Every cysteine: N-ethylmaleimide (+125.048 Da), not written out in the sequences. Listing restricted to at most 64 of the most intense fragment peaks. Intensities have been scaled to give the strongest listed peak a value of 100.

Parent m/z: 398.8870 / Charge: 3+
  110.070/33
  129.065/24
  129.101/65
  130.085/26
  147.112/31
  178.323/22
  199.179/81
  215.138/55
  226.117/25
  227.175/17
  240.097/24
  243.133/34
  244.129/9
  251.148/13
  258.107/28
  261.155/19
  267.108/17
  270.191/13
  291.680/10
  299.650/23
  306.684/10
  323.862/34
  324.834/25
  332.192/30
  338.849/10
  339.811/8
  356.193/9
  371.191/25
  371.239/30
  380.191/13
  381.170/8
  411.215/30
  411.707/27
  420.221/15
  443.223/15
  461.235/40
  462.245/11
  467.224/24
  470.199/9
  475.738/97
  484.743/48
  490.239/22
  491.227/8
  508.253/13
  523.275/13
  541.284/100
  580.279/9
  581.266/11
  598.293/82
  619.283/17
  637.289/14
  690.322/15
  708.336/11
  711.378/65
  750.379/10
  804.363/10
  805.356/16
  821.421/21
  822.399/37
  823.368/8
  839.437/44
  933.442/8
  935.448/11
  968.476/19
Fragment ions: 147.112 y1 | 261.155 y2 | 332.192 y3 | 461.235 y4 | 598.293 y5 | 299.650 y5++ | 711.378 y6 | 356.193 y6++ | 839.437 y7 | 420.221 y7++ | 968.476 y8 | 484.743 y8++ | 541.284 y9++ | 227.175 b2 | 129.101 y1-H2O | 130.085 y1-NH3 | 244.129 y2-NH3 | 443.223 y4-H2O | 580.279 y5-H2O | 581.266 y5-NH3 | 821.421 y7-H2O | 411.215 y7-H2O++ | 411.707 y7-NH3++ | 475.738 y8-H2O++ | 199.179 a2 | 215.138 internal LE-CO | 240.097 internal EQ-H2O | 243.133 internal LE | 251.148 internal LH | 258.107 internal EQ | 267.108 internal HE | 371.191 internal LEQ | 380.191 internal LHE | 508.253 internal EQLH | 110.070 imm H
Suggested sequence: ILEQLHEANK - 0.99
PTMs: none; Elemental formula: C52H87N15O17; Intensity explained: 72%; Cleavages seen: 9 of 9; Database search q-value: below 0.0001; Termini: one end was not made by the enzyme; Stretches of unproven order: none

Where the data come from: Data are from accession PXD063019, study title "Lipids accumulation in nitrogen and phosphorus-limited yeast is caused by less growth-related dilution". The study covers Yarrowia lipolytica and Rhodotorula toruloides. Proteins were proteolysed with trypsin. The method of fragmentation was HCD.